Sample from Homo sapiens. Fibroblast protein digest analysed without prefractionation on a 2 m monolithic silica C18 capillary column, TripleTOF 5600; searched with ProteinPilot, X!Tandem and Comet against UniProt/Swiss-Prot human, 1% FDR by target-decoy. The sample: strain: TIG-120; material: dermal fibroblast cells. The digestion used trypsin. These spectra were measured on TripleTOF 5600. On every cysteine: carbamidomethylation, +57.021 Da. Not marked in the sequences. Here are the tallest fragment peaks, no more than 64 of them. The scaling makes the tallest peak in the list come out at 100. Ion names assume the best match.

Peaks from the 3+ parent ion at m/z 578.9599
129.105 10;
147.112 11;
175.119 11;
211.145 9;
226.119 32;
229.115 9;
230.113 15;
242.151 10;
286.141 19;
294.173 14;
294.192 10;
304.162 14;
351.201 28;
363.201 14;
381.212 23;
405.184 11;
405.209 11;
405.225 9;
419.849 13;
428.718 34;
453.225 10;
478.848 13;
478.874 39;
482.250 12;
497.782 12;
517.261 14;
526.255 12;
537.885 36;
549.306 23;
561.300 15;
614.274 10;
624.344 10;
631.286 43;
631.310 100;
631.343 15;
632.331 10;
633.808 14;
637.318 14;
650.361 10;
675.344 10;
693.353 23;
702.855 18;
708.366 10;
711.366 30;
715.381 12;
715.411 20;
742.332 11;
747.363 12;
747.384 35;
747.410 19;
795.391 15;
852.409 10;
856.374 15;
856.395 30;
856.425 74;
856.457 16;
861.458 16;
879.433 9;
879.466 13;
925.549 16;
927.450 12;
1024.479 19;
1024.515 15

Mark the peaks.
175.119 [y1], 304.162 [y2], 631.310 [y5], 856.425 [y7], 428.718 [y7^2], 927.450 [y8], 1024.515 [y9], 702.855 [y13^2], 230.113 [b2], 624.344 [b6], 711.366 [b7], 879.466 [b9], 614.274 [y5-NH3], 742.332 [y6-NH3], 693.353 [b7-H2O], 861.458 [b9-H2O], 381.212 [int PPVS], 549.306 [int PPVSPA]

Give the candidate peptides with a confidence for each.
TQTPPVSPAPQPTEER
Estimated probability: 99%
Other possibilities: none found

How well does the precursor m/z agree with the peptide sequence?
The calculated m/z comes out at 578.9601, for an error of -0.3 ppm.

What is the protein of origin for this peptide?
Src substrate cortactin (CTTN, Q14247), residues 399 to 414.

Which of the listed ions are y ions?
y1, y2, y5, y7, y8, y9 and y13.